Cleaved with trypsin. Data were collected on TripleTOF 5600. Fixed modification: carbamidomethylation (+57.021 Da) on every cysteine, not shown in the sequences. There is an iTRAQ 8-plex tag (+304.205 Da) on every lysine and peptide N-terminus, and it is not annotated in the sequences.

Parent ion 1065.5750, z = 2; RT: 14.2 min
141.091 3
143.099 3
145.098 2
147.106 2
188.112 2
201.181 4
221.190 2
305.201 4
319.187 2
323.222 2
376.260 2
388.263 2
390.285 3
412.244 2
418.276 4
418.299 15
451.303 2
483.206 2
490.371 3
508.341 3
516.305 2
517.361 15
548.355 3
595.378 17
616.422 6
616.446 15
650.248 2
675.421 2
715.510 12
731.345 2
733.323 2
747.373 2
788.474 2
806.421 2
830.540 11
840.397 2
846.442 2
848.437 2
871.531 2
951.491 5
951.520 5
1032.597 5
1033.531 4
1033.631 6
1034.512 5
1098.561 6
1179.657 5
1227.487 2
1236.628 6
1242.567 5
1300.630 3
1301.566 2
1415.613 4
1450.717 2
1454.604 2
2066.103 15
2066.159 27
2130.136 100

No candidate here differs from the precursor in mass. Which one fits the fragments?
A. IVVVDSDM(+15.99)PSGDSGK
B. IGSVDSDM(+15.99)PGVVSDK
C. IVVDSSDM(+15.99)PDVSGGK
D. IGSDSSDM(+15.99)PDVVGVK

The answer is A, IVVVDSDM(+15.99)PSGDSGK. The number of matched b and y ions is 11 for A, 1 for B, 4 for C and 1 for D.

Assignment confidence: secure, 99%
Ion assignments: b1 418.299 | y2 508.341 | b2 517.361 | y3 595.378 | b3 616.422 | b4 715.510 | b5 830.540 | y7 951.491 | b7 1032.597 | y8 1098.561 | y10 1300.630 | y11 1415.613 | prec 2130.136